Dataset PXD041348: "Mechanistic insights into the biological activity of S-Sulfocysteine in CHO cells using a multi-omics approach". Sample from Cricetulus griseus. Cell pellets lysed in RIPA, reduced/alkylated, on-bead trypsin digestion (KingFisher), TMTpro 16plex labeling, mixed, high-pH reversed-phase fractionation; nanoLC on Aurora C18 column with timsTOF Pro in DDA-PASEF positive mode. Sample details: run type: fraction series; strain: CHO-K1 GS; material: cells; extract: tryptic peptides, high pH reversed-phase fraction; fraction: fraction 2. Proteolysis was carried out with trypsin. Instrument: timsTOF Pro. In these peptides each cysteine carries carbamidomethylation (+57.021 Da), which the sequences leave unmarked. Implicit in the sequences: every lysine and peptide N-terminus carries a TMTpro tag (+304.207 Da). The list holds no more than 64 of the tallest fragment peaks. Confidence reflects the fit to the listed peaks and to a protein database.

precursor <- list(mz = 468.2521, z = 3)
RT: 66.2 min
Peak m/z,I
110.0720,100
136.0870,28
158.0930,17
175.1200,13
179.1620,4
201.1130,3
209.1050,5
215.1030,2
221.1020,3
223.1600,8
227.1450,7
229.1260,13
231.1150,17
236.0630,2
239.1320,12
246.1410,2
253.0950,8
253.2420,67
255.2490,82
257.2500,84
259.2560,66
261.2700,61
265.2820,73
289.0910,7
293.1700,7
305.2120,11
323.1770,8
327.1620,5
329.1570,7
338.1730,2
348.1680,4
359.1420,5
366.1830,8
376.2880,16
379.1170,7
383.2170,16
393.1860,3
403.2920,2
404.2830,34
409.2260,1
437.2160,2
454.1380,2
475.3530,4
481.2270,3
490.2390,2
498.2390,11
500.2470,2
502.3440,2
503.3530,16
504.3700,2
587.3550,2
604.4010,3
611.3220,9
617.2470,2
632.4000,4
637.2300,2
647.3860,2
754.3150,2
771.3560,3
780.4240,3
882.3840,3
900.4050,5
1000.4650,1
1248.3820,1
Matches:
  VVECLDHAR	high
Molecular formula: C53[13C]7H100N16[15N]2O18S; Calculated mass: 1401.7359 Da; Bonds covered: 7 of 8; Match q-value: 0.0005; Species: Cricetulus griseus
Peak annotations: 175.12 -> y1; 383.22 -> y3; 498.24 -> y4; 611.32 -> y5; 771.36 -> y6; 900.41 -> y7; 500.25 -> y8²⁺; 404.28 -> b1; 503.35 -> b2; 632.40 -> b3; 158.09 -> y1-NH3; 229.13 -> y2-NH3; 366.18 -> y3-NH3; 754.32 -> y6-NH3; 882.38 -> y7-H2O; 376.29 -> a1; 475.35 -> a2; 604.40 -> a3; 437.22 -> int(LDHA); 110.07 -> H immonium